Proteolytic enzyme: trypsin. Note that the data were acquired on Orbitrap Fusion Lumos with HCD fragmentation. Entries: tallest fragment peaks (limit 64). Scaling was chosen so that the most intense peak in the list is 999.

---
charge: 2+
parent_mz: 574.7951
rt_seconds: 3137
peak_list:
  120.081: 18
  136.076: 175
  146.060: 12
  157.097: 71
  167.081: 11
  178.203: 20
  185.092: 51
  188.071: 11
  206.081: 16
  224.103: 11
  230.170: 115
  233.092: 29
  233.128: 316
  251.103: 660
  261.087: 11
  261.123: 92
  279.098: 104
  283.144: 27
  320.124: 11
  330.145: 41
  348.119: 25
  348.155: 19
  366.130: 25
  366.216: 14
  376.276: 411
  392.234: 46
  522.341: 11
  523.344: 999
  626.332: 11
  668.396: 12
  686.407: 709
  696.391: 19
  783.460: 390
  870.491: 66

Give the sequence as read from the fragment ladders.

Given a precursor m/z of 574.7951 and a charge of 2+, the neutral mass equals 1147.576 Da.

y ladder (C-terminus first), start = water + proton (19.018):
y1 376.276: +357.258 = K(+229.16)
y2 523.344: +147.068 = F
y3 686.407: +163.063 = Y
y4 783.460: +97.053 = P
y5 870.491: +87.031 = S
Interval from the last y ion to the full peptide (MH+): 278.09 = possibly D + Y, or F + M, or M + M(+15.99)

b series (read from the N-terminus; start 1.007, a proton):
b2 279.098: +278.091 = possibly D + Y, or F + M, or M + M(+15.99)
b3 366.130: +87.032 = S

Together the steps give (278.091 Da)SPYFK(+229.16), with each open stretch written as its mass.

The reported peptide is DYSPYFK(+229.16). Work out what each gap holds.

Gap 278.091 -> DY (278.090)
Peptide mass: 1147.575 Da (calculated).

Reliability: 98%
Peak assignments: y1+ 376.276, y2+ 523.344, y3+ 686.407, y4+ 783.460, y4++ 392.234, y5+ 870.491, b2+ 279.098, b3+ 366.130, y3-H2O+ 668.396, b2-H2O+ 261.087, b3-H2O+ 348.119, a2+ 251.103, internal SP-CO 157.097, internal SP-H2O 167.081, internal SP 185.092, internal PY-CO 233.128, internal PY 261.123, internal YSP-H2O 330.145, internal YSP 348.155, immonium F 120.081, immonium Y 136.076, whole tag 230.170